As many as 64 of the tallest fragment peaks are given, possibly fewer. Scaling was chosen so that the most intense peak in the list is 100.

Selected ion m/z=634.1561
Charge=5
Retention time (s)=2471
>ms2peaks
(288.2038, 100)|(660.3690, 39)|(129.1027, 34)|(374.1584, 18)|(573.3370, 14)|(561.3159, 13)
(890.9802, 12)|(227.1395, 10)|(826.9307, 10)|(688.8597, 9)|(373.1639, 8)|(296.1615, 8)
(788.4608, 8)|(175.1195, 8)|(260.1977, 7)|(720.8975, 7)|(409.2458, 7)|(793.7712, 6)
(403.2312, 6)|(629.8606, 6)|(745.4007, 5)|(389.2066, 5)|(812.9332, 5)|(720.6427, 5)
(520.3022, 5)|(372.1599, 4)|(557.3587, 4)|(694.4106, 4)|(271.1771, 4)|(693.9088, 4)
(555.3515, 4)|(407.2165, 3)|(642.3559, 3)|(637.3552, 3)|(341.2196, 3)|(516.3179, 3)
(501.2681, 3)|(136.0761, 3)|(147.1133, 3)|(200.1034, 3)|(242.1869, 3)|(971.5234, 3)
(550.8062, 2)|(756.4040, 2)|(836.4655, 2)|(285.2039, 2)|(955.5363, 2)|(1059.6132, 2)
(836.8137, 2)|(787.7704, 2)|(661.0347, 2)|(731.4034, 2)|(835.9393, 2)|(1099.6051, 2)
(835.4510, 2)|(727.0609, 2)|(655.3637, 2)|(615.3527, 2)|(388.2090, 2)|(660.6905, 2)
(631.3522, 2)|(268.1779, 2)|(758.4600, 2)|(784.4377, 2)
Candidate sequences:
1. KRFEPGTQRFELYKKAQASLKSGLDLR, probability 99%
Modified residues: none; Elemental formula: C142H232N42O40; Monoisotopic mass: 3165.7411 Da; Precursor mass error: +1.0 ppm; Explained intensity: 60%; Backbone bonds with an ion: 17 of 26; Taxon: Homo sapiens
Peaks accounted for:
mz,ion
175.12,y1
288.20,y2
403.23,y3
516.32,y4
573.34,y5
660.37,y6
788.46,y7
1059.61,y10
629.86,y12^2
693.91,y13^2
285.20,b2
561.32,b4
550.81,b9^2
688.86,b11^2
745.40,b12^2
826.93,b13^2
890.98,b14^2
727.06,b18^3
793.77,b20^3
836.47,b21^3
271.18,y2-NH3
642.36,y6-H2O
268.18,b2-NH3
200.10,internal AQ
242.19,internal LK
136.08,imm. Y
694.41,y13^2 isotope

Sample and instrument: Organism of origin: Homo sapiens. The protein sample was treated with trypsin for digestion. The peptide ions were fragmented by HCD.